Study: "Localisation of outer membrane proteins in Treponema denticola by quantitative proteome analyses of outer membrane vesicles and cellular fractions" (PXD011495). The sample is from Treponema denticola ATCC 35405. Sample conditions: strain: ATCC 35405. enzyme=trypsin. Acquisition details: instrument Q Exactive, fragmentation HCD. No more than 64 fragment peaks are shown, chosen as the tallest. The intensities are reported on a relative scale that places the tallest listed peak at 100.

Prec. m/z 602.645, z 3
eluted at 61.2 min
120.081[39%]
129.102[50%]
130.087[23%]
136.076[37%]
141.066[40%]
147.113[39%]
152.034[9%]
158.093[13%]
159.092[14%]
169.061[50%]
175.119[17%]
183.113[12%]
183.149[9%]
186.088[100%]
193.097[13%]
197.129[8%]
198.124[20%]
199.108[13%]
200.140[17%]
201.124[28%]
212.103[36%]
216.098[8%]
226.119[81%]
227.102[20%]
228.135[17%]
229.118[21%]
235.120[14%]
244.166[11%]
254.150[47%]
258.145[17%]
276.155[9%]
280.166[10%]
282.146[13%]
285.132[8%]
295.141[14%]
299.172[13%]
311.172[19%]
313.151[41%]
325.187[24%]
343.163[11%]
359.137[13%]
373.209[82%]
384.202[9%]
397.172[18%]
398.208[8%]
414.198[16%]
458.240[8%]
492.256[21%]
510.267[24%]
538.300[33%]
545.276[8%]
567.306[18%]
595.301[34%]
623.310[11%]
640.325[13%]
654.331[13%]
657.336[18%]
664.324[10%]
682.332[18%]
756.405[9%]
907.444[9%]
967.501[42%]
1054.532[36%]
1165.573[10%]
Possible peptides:
* ANLDLPQSPNVFHPEK 0.99
Formula: C81H124N22O25; Backbone bonds with an ion: 12 of 15; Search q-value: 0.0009; Precursor neutral mass: 1804.913 Da
Marked peaks:
- y1, 147.113
- y2, 276.155
- y3, 373.209
- y4, 510.267
- y5, 657.336
- y6, 756.405
- y8, 967.501
- y9, 1054.532
- y11²⁺, 640.325
- b2, 186.088
- b3, 299.172
- b4, 414.198
- y1-H2O, 129.102
- y1-NH3, 130.087
- y2-H2O, 258.145
- y4-H2O, 492.256
- y10-NH3, 1165.573
- b2-NH3, 169.061
- b3-NH3, 282.146
- b4-NH3, 397.172
- a2, 158.093
- int. PQ-CO, 198.124
- int. PE-CO, 199.108
- int. NL-CO, 200.140
- int. LD-CO, 201.124
- int. PN, 212.103
- int. QS, 216.098
- int. PQ, 226.119
- int. PE, 227.102
- int. NL, 228.135
- int. LD, 229.118
- int. HP, 235.120
- int. PQS-H2O, 295.141
- int. PNV, 311.172
- int. PQS, 313.151
- int. NLD, 343.163
- int. VFH, 384.202
- int. PNVF, 458.240
- int. PNVFH, 595.301
- immonium F, 120.081